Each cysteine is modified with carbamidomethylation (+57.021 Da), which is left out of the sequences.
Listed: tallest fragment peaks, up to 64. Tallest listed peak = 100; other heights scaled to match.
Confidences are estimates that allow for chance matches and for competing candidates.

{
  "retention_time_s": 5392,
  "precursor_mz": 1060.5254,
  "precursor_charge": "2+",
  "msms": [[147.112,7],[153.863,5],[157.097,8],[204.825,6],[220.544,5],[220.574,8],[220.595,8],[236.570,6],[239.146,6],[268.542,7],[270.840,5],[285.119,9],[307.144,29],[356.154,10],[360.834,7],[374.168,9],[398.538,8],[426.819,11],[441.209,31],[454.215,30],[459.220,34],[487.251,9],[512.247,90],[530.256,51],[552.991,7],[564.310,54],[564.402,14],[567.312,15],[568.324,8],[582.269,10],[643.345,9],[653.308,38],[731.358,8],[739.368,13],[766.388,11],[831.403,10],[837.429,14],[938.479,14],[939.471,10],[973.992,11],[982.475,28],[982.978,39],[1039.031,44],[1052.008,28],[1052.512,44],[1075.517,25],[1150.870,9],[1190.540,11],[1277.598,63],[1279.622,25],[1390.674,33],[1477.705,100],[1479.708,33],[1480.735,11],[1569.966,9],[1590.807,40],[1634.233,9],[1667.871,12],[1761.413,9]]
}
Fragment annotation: 147.112 y1+; 307.144 y2+; 454.215 y3+; 582.269 y4+; 653.308 y5+; 766.388 y6+; 837.429 y7+; 938.479 y8+; 1075.517 y9+; 1190.540 y10+; 1277.598 y11+; 1390.674 y12+; 1477.705 y13+; 739.368 y13++; 1590.807 y14+; 982.475 y18++; 157.097 b1+; 459.220 b4+; 530.256 b5+; 643.345 b6+; 441.209 b4-H2O+; 512.247 b5-H2O+; 1052.008 p-NH3++; 374.168 SNTA internal; 982.978 y18++ 13C; 1052.512 p-NH3++ 13C
Candidates:
* [+43.0058]-ISNTAISISDHTALAQFCK | 99%
Mods: carbamylation on the N-terminus | Species: Homo sapiens | Precursor neutral mass: 2119.036 Da | Stretches of unproven order: S2-T4

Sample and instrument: The sample material stems from Homo sapiens. Recorded for this sample: strain: NB4; material: cells; medium: RPMI-1640; method: label-free nanoLC-MS/MS, Q Exactive, Top10 HCD. Digestion: trypsin. Fragmentation by HCD.